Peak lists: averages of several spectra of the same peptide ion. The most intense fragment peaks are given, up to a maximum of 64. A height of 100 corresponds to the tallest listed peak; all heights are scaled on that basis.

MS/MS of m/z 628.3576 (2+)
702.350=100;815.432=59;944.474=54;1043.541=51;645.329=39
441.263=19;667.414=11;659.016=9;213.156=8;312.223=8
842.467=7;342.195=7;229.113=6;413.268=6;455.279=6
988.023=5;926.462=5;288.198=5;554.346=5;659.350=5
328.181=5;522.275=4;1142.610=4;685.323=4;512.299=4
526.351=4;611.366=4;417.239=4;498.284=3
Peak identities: b2 (213.156), internal VE (229.113), y2 (288.198), b3 (312.223), internal VVE (328.181), internal VEL (342.195), a4 (413.268), y3 (417.239), b4 (441.263), y9²⁺ (522.275), a5 (526.351), b5 (554.346), b6 (611.366), y5 (645.329), y6-NH3 (685.323), y6 (702.350), y7 (815.432), y8-H2O (926.462), y8 (944.474), y9 (1043.541), y10 (1142.610)
Sequence: LVVELGPMEIR
Certainty: very strong, 99%
Runners-up: none in contention
Modifications: none
Molecular formula: C56H98N14O16S
Matched intensity: 89%
Backbone bonds with an ion: 8 of 10
Order taken from the database: P7-M8, I10-R11

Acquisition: Sample from Zea mays. Method used for fragmentation: CID.